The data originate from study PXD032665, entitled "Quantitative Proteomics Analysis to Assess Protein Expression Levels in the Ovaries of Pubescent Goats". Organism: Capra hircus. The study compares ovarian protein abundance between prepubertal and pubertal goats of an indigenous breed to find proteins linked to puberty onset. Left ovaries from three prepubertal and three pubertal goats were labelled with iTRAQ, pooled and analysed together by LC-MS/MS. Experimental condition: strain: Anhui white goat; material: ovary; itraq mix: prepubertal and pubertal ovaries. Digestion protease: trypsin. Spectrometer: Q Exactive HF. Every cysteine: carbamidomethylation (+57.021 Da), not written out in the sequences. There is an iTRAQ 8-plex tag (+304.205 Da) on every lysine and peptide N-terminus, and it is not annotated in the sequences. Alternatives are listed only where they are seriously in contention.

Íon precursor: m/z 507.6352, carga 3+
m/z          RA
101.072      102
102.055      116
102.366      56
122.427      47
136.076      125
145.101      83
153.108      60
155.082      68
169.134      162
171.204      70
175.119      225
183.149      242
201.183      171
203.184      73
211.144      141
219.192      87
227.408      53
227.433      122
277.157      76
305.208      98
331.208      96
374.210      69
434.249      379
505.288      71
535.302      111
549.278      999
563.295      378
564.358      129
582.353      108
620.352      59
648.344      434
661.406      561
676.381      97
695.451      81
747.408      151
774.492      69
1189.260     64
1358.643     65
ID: EDVVLPIYLR - 99%
PTMs: only the fixed ones; Molecular formula: C64[13C]7H117N16[15N]O19; Precursor mass error: -5.2 ppm; Intensity explained: 63%; Precursor neutral mass: 1519.884 Da; Order not fixed by the main ion series: I7-L9
Peak identities:
102.055  Imm-E
136.076  Imm-Y
175.119  y1
183.149  internal LP-CO
211.144  internal LP
277.157  internal IY
331.208  y5²⁺
374.210  internal PIY
434.249  b1
549.278  b2
564.358  y4
620.352  a3
648.344  b3
661.406  y5
747.408  b4
774.492  y6